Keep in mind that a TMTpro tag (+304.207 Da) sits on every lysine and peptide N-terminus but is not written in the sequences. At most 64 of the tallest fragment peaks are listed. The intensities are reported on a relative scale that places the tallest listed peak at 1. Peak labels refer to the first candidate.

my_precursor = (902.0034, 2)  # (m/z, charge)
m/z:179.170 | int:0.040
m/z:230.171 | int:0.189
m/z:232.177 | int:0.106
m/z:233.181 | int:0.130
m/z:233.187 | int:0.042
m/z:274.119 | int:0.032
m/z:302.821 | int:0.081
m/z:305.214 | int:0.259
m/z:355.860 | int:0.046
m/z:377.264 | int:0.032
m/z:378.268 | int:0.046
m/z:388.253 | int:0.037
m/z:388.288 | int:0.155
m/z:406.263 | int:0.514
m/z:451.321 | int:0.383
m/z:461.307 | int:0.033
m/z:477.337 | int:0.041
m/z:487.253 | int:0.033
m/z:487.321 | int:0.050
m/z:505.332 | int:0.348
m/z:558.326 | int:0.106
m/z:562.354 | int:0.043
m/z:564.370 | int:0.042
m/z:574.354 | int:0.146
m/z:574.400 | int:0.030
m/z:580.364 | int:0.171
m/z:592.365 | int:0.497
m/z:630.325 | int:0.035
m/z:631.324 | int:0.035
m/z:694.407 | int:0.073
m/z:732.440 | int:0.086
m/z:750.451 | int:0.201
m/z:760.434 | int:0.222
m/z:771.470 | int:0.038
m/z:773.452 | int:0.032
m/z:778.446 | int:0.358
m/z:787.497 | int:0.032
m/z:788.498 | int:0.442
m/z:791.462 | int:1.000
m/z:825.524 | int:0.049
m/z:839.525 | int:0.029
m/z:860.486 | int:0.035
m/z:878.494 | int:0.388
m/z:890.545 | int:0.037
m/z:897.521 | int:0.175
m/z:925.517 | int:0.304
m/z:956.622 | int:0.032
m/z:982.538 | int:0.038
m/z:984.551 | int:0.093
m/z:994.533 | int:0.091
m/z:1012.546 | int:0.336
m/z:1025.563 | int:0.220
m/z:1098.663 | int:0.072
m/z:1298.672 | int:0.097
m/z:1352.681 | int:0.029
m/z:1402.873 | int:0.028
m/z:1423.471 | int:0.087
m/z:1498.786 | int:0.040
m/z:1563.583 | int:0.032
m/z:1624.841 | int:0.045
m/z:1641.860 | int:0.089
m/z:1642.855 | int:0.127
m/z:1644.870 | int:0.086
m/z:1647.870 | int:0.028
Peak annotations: {"y1 +K": 451.321, "y2 +E": 580.364, "y3 +N": 694.407, "y4 +P": 791.462, "y5 +S": 878.494, "y6 +F": 1025.563, "y8 +SW": 1298.672, "b1 +T": 406.263, "b2 +V": 505.332, "b3 +S": 592.365, "b4 +W": 778.446, "b5 +F": 925.517, "b6 +S": 1012.546, "b9 +PNE": 1352.681, "y2-H2O": 562.354, "y4-H2O": 773.452, "y5-H2O": 860.486, "b2-H2O": 487.321, "b3-H2O": 574.354, "b4-H2O": 760.434, "b6-H2O": 994.533, "a1": 378.268, "a2": 477.337, "a3": 564.370, "a4": 750.451, "a5": 897.521, "a6": 984.551, "int(SW)": 274.119, "tag ion": 305.214}
Best candidate: TVSWFSPNEK
Assignment confidence: confident, 99%
Modifications: only the fixed ones
Formula: C71[13C]14H129N15[15N]4O23
Theoretical neutral mass: 1801.9860 Da
Intensity explained: 71%
Backbone bonds with an ion: 9 of 9
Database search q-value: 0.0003
Neutral mass: 1801.992 Da

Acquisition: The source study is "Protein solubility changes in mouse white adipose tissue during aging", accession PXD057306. The sample is from Mus musculus. The sample: run type: fraction series; material: white adipose tissue; fraction: basic pH reverse phase fraction 40. Proteins were cut into peptides with trypsin. Mass spectrometer Q Exactive HF, fragmentation HCD.